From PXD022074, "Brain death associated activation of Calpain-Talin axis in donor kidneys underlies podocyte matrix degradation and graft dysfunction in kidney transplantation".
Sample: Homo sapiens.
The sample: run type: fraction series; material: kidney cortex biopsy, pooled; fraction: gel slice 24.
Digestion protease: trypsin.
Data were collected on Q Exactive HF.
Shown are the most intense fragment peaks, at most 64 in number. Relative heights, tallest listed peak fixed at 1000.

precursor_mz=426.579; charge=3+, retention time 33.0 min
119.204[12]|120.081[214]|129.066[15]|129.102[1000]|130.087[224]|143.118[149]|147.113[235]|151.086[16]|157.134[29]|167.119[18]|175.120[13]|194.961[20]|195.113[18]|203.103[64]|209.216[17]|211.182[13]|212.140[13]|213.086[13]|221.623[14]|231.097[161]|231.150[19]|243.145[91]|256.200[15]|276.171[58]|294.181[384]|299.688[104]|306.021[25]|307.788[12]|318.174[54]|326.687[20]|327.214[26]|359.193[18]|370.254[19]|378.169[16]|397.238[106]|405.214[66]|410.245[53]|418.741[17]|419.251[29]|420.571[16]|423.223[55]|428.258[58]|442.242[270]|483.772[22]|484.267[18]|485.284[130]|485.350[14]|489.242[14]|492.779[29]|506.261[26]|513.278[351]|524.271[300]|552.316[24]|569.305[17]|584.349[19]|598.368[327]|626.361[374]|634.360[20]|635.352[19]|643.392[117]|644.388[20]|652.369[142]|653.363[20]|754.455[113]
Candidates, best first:
#1 AVRDALKTEFK (0.99)
Monoisotopic mass: 1276.7139 Da
Source protein: ATP synthase F(1) complex subunit epsilon, mitochondrial (ATP5F1E, P56381)
Position in protein: 22-32
Order not fixed by the main ion series: A1-R3
Identified fragments:
129.10,y1-18
294.18,y2
626.36,b6
513.28,b5
598.37,a6
524.27,y4
442.24,b4
147.11,y1
130.09,y1-17
120.08,imm(F)
231.10,TE internal
143.12,a2
652.37,y5
485.28,a5
754.46,b7
405.21,y3-18
203.10,TE-28 internal
428.26,b8(2+)
276.17,y2-18
423.22,y3
318.17,y5-17(2+)
419.25,b8-18(2+)
492.78,b9(2+)
327.21,b3
506.26,y4-18
483.77,b9-18(2+)
634.36,y5-18
326.69,y5(2+)
484.27,b9-17(2+)
359.19,KTE internal
378.17,TEF internal
420.57,precursor-18(3+)
221.62,b4(2+)
213.09,TE-18 internal